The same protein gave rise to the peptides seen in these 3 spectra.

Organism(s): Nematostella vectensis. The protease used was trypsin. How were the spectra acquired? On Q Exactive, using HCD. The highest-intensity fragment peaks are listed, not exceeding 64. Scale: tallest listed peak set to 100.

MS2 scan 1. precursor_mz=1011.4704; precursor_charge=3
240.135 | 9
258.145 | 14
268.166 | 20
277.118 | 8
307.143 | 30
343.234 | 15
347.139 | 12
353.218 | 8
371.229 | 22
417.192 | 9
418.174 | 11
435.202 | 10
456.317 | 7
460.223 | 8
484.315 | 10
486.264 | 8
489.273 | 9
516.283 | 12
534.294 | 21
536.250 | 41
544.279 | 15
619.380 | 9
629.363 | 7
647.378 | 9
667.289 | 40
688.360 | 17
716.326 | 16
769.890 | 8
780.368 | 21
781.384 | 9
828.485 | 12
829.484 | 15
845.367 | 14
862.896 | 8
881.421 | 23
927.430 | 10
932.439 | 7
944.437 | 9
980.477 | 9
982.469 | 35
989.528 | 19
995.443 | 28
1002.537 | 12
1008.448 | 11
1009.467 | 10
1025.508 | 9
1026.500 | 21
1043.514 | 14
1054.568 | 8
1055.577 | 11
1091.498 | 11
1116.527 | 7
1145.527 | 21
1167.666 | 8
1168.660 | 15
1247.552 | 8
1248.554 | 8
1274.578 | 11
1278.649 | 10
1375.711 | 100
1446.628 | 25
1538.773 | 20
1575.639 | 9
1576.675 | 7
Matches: {"MNTLLANGEVPGLFEGDEYTTLMTQC[Carbamidomethyl]K": 0.99}
Fragment assignments: 536.250 y4 | 667.289 y5 | 982.469 y8 | 307.143 y2 | 995.443 y17^2+ | 1446.628 y12 | 881.421 y7 | 780.368 y6 | 1026.500 b10-NH3 | 1145.527 y9 | 268.166 internal PGL | 544.279 internal PGLFE | 1043.514 b10 | 347.139 b3 | 418.174 y3-NH3 | 1274.578 y10 | 435.202 y3 | 927.430 b9-NH3 | 944.437 b9 | 417.192 y3-H2O | 1025.508 b10-H2O | 460.223 b4

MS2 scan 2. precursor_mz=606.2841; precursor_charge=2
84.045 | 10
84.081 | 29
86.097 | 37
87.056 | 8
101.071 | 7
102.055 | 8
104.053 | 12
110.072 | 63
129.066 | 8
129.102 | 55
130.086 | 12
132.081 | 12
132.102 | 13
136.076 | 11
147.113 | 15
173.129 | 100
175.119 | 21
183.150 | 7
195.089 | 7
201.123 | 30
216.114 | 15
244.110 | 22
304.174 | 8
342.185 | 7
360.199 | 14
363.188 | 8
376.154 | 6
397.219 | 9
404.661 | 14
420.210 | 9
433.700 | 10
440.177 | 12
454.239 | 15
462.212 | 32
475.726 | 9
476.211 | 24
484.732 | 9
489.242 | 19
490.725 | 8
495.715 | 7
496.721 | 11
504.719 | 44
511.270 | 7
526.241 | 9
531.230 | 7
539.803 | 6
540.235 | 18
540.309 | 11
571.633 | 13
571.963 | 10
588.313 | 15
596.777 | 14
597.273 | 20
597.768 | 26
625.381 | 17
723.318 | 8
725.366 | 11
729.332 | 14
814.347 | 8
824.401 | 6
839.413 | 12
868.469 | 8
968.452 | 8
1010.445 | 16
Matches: {"GWENHVEGQR": 0.99}
Fragment assignments: 110.072 imm. H | 597.768 prec-NH3^2+ | 244.110 b2 | 175.119 y1 | 597.273 prec-H2O^2+ | 489.242 y4 | 216.114 a2 | 588.313 y5 | 360.199 y3 | 839.413 y7 | 725.366 y6 | 84.045 imm. E-H2O | 420.210 y7^2+ | 484.732 y8^2+ | 475.726 y8-H2O^2+ | 102.055 imm. E | 363.188 y6^2+ | 968.452 y8 | 723.318 b6 | 87.056 imm. N | 101.071 imm. Q

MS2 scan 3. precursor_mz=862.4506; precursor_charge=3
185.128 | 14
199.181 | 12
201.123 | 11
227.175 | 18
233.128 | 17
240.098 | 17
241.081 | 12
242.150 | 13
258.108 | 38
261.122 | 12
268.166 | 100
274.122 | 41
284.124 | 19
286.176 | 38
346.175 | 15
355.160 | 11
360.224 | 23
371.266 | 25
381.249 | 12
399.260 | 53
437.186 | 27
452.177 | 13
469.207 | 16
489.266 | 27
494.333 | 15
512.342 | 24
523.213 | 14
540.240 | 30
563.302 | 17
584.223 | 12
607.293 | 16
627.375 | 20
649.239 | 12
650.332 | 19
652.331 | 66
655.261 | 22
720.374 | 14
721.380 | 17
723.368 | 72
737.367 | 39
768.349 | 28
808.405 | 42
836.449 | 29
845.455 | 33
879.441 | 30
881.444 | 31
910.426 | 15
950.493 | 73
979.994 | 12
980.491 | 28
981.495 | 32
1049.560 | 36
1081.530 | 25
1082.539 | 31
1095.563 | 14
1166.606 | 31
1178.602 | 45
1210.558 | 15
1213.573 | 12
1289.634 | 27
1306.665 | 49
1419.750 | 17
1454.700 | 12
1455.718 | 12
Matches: {"ATLLLDPADANAIQEVNLAYENVK": 0.99}
Fragment assignments: 268.166 b3-H2O | 950.493 y8 | 723.368 y6 | 652.331 y5 | 399.260 b4 | 1306.665 y11 | 1178.602 y10 | 258.108 internal QE | 286.176 b3 | 1049.560 y9 | 1166.606 b12 | 540.240 internal PADANA | 836.449 y7 | 1289.634 y11-NH3 | 489.266 y4 | 371.266 a4 | 512.342 b5 | 360.224 y3 | 627.375 b6 | 284.124 internal DPA | 227.175 internal LL | 240.098 internal QE-H2O | 1419.750 y12 | 469.207 internal PADAN | 494.333 b5-H2O | 185.128 internal AI | 1095.563 b11 | 242.150 internal IQ | 199.181 internal LL-CO | 979.994 y18^2+ | 381.249 b4-H2O | 355.160 internal PADA

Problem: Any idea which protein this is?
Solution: Dynein heavy chain, cytoplasmic (NEMVEDRAFT_v1g241316, A7RXA1).